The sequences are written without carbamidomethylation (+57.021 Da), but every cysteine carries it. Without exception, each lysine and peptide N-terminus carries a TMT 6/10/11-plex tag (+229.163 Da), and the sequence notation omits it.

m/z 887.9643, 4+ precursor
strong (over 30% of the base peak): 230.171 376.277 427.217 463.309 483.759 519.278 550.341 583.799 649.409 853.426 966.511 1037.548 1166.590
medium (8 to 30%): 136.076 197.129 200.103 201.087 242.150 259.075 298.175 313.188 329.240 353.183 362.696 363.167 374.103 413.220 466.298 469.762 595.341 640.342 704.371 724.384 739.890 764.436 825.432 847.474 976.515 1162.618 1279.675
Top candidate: VHEEEIAELQAQIQYAQISVEM[Oxidation]DVSSK
Match confidence: 99%
Other possibilities: none
Modified residues: oxidation on M22
Molecular formula: C148[13C]8H252N36[15N]2O53S
Cleavages seen: 16 of 26
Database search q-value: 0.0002
From protein: Neurofilament light polypeptide (Nefl, P08551)
Residues: 226-252
Species: Mus musculus
Neutral mass: 3547.828 Da
Peak annotations: y1 376.277, y2 463.309, y3 550.341, y4 649.409, y5 764.436, b1 329.240, b2 466.298, b3 595.341, b3++ 298.175, b4 724.384, b4++ 362.696, b5 853.426, b5++ 427.217, b6 966.511, b6++ 483.759, b7 1037.548, b7++ 519.278, b8 1166.590, b8++ 583.799, b9 1279.675, b9++ 640.342, b10++ 704.371, b11++ 739.890, y6-CH4SO 847.474, y7-CH4SO 976.515, y9-CH4SO 1162.618, a5 825.432, int QA 200.103, int AE 201.087, int LQ 242.150, int LQA 313.188, int QYA 363.167, Y immonium 136.076, intact tag 230.171

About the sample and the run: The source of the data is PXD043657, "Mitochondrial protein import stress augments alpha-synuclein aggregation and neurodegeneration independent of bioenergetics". The material is from Mus musculus. Sample details: material: spinal cord, Triton X-100 insoluble fraction; extract: 0.5% Triton X-100 insoluble fraction. Peptides were produced with trypsin as the protease. The instrument was Orbitrap Fusion Lumos.